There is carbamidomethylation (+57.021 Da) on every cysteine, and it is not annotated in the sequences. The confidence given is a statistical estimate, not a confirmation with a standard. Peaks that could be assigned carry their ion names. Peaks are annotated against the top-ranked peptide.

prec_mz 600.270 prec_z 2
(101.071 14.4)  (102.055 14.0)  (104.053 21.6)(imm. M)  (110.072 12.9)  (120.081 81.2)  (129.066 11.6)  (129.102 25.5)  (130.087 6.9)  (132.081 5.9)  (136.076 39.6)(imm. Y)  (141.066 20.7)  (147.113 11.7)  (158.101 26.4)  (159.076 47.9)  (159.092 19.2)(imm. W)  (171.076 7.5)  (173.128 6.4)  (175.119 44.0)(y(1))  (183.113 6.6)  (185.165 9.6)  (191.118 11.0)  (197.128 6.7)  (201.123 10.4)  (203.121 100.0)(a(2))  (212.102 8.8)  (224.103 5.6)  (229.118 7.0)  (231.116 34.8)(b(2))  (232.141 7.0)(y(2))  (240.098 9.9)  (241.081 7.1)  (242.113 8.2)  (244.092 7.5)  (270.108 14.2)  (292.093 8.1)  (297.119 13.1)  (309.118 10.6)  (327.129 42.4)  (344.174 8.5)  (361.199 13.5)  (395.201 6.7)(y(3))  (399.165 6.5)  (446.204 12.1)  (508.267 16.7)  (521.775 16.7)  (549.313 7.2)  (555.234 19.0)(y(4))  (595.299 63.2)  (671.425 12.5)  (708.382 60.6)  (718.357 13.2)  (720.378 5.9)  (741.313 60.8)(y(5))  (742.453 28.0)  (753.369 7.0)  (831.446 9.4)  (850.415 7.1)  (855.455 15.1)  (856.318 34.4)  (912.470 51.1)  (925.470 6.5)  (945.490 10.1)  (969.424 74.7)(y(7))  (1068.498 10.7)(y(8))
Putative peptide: MVLDWCYGR
Est. probability: 99%
Modified residues: only the fixed ones; Explained intensity: 33%; Backbone bonds with an ion: 7 of 8; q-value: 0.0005; Source protein: NLR family member X1 (Nlrx1, Q3TL44); Species: Mus musculus; Observed mass: 1198.525 Da; Residues whose order the peaks leave open: L3-D4

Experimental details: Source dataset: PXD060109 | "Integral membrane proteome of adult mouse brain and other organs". This one is from Mus musculus. Recorded for this sample: genotype: wild type; material: heart; extract: integral membrane fraction (carbonate-extracted); time: adult. The protein sample was treated with trypsin for digestion.